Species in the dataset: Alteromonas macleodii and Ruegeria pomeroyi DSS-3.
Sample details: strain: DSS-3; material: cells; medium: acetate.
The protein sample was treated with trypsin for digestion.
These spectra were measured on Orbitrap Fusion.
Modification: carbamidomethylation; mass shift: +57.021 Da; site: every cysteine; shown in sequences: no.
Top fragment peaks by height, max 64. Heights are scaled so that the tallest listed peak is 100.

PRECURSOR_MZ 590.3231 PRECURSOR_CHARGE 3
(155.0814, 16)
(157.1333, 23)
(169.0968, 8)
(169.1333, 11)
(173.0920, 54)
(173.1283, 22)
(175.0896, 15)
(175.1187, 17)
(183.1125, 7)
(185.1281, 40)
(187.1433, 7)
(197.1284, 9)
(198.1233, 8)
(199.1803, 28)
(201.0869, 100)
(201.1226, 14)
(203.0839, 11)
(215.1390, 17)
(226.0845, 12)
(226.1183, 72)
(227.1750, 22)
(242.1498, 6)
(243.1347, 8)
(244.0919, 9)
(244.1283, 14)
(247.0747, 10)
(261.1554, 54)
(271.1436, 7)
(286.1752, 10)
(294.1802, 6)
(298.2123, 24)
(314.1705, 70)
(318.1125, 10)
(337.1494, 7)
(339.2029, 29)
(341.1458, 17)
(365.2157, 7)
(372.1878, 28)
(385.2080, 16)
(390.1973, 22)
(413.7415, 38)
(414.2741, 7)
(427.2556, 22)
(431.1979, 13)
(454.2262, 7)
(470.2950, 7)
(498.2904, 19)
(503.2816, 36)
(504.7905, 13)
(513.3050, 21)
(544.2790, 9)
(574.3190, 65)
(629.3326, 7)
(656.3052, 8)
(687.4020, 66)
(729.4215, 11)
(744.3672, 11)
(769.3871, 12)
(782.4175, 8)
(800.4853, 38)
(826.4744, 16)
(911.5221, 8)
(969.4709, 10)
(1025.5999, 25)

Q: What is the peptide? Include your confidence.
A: AEILAMDPQIIALENK
Conf.: 99%
Also possible: nothing close

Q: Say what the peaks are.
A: 157.1333 [int(LA-CO)], 173.0920 [a2], 175.0896 [int(AM-CO)], 185.1281 [int(LA)], 198.1233 [int(PQ-CO)], 199.1803 [int(IL-CO)], 201.0869 [b2], 203.0839 [int(AM)], 215.1390 [int(EI-CO)], 226.1183 [int(PQ)], 227.1750 [int(IL)], 242.1498 [int(QI)], 243.1347 [int(EI)], 244.0919 [int(EN)], 244.1283 [y2-NH3], 247.0747 [int(MD)], 261.1554 [y2], 286.1752 [a3], 298.2123 [int(ILA)], 314.1705 [b3], 318.1125 [int(AMD)], 339.2029 [int(PQI)], 341.1458 [int(DPQ)], 372.1878 [y3-H2O], 390.1973 [y3], 427.2556 [b4], 431.1979 [int(LAMD)], 454.2262 [int(DPQI)], 470.2950 [a5], 498.2904 [b5], 503.2816 [y4], 504.7905 [y9-NH3^2+], 513.3050 [y9^2+], 574.3190 [y5], 629.3326 [b6], 687.4020 [y6], 800.4853 [y7], 911.5221 [y8-NH3], 969.4709 [b9], 1025.5999 [y9]

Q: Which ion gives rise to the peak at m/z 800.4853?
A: m/z 800.4853 is assigned as y7, that is, the last 7 residues (IIALENK), charge 1+.